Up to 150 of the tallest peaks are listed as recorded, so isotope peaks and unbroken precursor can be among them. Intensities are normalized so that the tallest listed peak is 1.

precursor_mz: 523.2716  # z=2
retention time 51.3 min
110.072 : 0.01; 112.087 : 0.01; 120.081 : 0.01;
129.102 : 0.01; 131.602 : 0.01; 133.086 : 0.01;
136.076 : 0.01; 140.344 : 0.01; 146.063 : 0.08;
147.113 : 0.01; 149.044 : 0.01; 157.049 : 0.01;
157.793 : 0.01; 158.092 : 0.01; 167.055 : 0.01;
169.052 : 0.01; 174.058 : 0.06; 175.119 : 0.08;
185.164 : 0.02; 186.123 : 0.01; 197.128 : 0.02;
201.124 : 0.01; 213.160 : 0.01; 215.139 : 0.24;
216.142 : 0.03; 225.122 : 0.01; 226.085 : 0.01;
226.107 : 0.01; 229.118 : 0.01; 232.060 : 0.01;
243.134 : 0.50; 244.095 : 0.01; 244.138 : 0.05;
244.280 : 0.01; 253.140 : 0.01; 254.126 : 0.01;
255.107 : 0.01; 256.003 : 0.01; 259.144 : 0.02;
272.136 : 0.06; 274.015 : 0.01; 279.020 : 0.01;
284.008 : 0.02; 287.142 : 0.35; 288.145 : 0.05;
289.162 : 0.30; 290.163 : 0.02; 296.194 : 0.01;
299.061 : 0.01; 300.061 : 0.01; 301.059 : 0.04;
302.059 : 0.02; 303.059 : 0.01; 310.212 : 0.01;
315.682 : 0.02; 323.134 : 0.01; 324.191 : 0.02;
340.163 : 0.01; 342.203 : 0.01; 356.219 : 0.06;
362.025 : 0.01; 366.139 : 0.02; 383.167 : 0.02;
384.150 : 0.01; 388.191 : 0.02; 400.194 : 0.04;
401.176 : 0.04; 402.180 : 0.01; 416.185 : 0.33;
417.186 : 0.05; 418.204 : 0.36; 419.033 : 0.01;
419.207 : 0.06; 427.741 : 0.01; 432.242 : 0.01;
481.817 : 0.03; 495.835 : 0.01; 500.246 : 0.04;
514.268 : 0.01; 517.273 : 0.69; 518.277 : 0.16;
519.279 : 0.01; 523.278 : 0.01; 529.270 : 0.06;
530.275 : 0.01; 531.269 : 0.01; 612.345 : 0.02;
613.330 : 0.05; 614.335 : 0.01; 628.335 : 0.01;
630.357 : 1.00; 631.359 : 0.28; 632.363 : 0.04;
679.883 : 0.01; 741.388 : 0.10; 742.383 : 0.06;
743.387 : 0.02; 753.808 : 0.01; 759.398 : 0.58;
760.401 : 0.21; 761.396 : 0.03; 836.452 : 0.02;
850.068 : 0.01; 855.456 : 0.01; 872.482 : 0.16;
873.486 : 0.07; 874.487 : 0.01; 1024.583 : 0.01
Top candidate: (+42.01)-MLELVENR [0.99]
Modified residues: acetylation on the N-terminus
Monoisotopic mass: 1044.5274 Da
Precursor error: +1.2 ppm
Backbone bonds with an ion: 7 of 7
Residues the ladder does not order: none
Annotated peaks:
y1 +R	175.119
y2 +N	289.162
y3 +E	418.204
y4 +V	517.273
y5 +L	630.357
y5^2+	315.682
y6 +E	759.398
y7 +L	872.482
b1 +(+42.01)-M	174.058
b2 +L	287.142
b3 +E	416.185
b4 +L	529.270
b5 +V	628.335
y1-NH3	158.092
y2-NH3	272.136
y3-H2O	400.194
y3-NH3	401.176
y4-NH3	500.246
y5-H2O	612.345
y5-NH3	613.330
y6-H2O	741.388
y7-NH3	855.456
y7-H2O^2+	427.741
a1	146.063
a3	388.191
prec-H2O^2+	514.268
internal-LV-CO	185.164
internal-VE-CO	201.124
internal-LV	213.160
internal-LE-CO	215.139
internal-LE-H2O	225.122
internal-VE	229.118
internal-LE	243.134
internal-EN	244.095
internal-ELV-H2O	324.191
internal-ELV	342.203
internal-LEL	356.219
immonium R-NH3	112.087
internal-LE-CO M+1	216.142
internal-LE M+1	244.138
b2 M+1	288.145
y2 M+1	290.163
y3-NH3 M+1	402.180
b3 M+1	417.186
y3 M+1	419.207
y4 M+1	518.277
y4 M+2	519.279
b4 M+1	530.275
y5-NH3 M+1	614.335
y5 M+1	631.359
y5 M+2	632.363
y6 M+1	760.401
y7 M+1	873.486
y7 M+2	874.487

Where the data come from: organism=Homo sapiens. Ions fragmented via HCD.